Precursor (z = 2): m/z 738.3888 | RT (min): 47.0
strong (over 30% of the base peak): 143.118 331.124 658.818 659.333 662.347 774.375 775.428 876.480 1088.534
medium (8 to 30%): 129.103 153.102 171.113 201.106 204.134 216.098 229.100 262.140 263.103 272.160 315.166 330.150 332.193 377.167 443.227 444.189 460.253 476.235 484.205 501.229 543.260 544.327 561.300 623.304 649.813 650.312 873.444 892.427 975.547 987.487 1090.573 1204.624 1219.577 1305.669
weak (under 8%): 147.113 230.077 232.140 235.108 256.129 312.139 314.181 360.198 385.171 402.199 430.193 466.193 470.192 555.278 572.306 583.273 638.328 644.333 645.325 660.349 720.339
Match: GITNDVTITTQQGK
Match probability: 99%
Other possibilities: -
Molecular formula: C61H106N18O24 | Calculated monoisotopic mass: 1474.7627 Da | Error: +0.2 ppm | Bonds covered: 12 of 13 | From protein: Beta-galactosidase (PBR_0287, D8DV08) | Protein positions: 486-499 | Protein's organism: Segatella baroniae | Order taken from the database: G1-I2
Peak identities: 129.103 [y1-H2O]; 143.118 [a2]; 147.113 [y1]; 153.102 [b2-H2O]; 171.113 [b2]; 204.134 [y2]; 216.098 [TN internal]; 230.077 [ND internal]; 272.160 [b3]; 314.181 [y3-H2O]; 315.166 [y3-NH3]; 331.124 [TND internal]; 332.193 [y3]; 430.193 [TNDV internal]; 443.227 [y4-NH3]; 460.253 [y4]; 484.205 [b5-NH3]; 501.229 [b5]; 561.300 [y5]; 583.273 [b6-NH3]; 644.333 [y6-H2O]; 645.325 [y6-NH3]; 662.347 [y6]; 775.428 [y7]; 876.480 [y8]; 975.547 [y9]; 1090.573 [y10]; 1204.624 [y11]; 1305.669 [y12]
Likely interfering peptide: SAPMTNVDDALQGR (2+, m/z 737.85): 232.140 [y2]; 256.129 [b3]; 360.198 [y3]; 774.375 [y7]; 873.444 [y8]; 987.487 [y9]; 1088.534 [y10]; 1219.577 [y11]

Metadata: Sample source (organism): Segatella baroniae B14. Recorded for this sample: strain: B14; material: cells; medium: M2-B. Proteins were digested with trypsin. How were the spectra acquired? On Q Exactive HF, using HCD.